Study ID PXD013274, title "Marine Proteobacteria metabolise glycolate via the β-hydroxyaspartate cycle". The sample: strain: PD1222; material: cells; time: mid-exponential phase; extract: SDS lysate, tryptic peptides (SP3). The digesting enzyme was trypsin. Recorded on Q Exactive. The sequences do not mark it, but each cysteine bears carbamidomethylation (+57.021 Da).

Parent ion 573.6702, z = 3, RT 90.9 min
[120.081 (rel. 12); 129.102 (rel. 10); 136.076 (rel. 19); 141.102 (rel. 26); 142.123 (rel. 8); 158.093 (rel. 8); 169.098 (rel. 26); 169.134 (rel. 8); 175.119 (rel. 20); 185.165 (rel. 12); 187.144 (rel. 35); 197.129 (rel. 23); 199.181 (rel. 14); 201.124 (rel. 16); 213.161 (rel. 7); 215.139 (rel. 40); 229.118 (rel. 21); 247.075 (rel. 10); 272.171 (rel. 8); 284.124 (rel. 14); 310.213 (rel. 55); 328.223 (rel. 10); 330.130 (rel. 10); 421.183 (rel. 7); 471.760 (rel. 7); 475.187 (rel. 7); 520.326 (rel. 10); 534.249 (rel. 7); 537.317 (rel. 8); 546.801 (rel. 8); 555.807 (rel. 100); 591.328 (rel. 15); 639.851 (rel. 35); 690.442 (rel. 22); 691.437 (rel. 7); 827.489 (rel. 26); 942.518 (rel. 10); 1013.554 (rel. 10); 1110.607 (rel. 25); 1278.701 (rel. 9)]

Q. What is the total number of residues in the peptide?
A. Its length is 16 residues.

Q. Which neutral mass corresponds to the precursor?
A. Take the m/z, subtract 1.00728, multiply what remains by 3, and you get 1717.989 Da.

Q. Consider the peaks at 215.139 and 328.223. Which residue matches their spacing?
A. The gap equals 113.084 and corresponds to leucine or isoleucine (L/I), which has a residue mass of 113.084.

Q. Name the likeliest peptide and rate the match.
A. {"LTILPAPADHGIVFVR": 0.99}

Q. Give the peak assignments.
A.
- immonium F, 120.081
- internal PA-CO, 141.102
- y1-NH3, 158.093
- internal PA, 169.098
- y1, 175.119
- internal IV-CO, 185.165
- a2, 187.144
- b2-H2O, 197.129
- internal IV, 213.161
- b2, 215.139
- internal PAD, 284.124
- b3-H2O, 310.213
- b3, 328.223
- internal PADH, 421.183
- y8++, 471.760
- y4, 520.326
- y10-H2O++, 546.801
- y10++, 555.807
- y11++, 591.328
- y12++, 639.851
- y7, 827.489
- y8, 942.518
- y9, 1013.554
- y10, 1110.607
- y12, 1278.701

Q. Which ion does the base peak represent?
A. What appears at m/z 555.807 is y10++, namely the last 10 residues (PADHGIVFVR), charge 2+.

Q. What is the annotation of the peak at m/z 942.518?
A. m/z 942.518 is identified as y8, representing the last 8 residues (DHGIVFVR), charge 1+.

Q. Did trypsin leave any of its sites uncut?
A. The peptide contains none.

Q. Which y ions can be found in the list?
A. y1, y4, y7, y8, y9, y10, y11 and y12.